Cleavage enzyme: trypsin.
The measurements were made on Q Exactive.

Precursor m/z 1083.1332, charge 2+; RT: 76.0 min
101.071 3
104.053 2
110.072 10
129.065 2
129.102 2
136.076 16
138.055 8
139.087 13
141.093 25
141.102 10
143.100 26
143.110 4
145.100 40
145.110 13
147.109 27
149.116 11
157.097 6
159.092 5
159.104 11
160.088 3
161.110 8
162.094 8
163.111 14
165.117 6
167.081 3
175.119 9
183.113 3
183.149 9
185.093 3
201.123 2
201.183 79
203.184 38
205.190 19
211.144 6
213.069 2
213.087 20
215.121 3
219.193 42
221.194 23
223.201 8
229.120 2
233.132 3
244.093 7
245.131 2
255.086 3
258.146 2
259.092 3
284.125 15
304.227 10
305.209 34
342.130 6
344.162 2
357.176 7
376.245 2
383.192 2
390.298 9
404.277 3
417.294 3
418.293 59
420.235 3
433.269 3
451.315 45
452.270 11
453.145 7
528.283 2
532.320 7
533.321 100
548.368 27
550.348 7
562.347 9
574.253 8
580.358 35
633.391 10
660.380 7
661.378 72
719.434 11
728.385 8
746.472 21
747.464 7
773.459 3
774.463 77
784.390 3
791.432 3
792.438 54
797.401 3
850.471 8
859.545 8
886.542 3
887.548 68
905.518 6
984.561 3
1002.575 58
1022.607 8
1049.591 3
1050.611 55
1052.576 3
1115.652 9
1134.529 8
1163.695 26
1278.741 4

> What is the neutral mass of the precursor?
2164.252 Da, i.e. (m/z − 1.00728) × 2.

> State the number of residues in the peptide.
Its length is 13 residues.

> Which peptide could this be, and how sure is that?
(+304.21)-LDQLIYIPLPDEK(+304.21)
ID confidence: 99%

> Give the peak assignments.
533.321	b2
774.463	b4
661.378	b3
887.548	b5
418.293	b1
1002.575	y6
1050.611	b6
792.438	y4
451.315	y1
580.358	y2
305.209	tag ion
1163.695	b7
746.472	a4
213.087	internal-PD
136.076	Y immonium
633.391	a3
1115.652	y7
183.149	internal-IP-CO
562.347	y2-H2O
390.298	a1
859.545	a5
357.176	internal-DQL
244.093	internal-DQ
342.130	internal-PDE
211.144	internal-IP
905.518	y5
101.071	Q immonium
185.093	internal-PD-CO
984.561	y6-H2O

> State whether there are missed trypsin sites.
It has none.

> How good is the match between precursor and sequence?
The theoretical m/z is 1083.1375, which gives an error of -4.0 ppm.

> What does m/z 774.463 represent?
m/z 774.463: b4, the first 4 residues (LDQL), charge 1+.